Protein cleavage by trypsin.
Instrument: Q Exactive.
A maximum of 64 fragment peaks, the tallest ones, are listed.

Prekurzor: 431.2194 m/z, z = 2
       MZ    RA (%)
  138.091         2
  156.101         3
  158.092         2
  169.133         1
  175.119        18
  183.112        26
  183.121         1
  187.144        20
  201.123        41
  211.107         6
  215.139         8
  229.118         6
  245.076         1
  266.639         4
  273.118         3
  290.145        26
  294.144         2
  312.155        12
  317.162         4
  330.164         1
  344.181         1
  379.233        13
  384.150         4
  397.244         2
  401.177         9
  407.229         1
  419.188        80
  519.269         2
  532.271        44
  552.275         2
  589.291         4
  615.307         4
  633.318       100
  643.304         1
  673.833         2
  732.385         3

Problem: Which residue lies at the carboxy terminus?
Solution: Arginine, i.e. R.

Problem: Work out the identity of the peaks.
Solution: 175.119 y1 | 290.145 y2 | 419.188 y3 | 532.271 y4 | 266.639 y4++ | 633.318 y5 | 317.162 y5++ | 732.385 y6 | 229.118 b2 | 330.164 b3 | 158.092 y1-NH3 | 273.118 y2-NH3 | 401.177 y3-H2O | 615.307 y5-H2O | 211.107 b2-H2O | 312.155 b3-H2O | 201.123 a2 | 187.144 internal-TL-CO | 215.139 internal-TL | 245.076 internal-ED | 344.181 internal-TLE

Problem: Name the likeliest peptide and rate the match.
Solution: EVTLEDR (almost certain, 99%)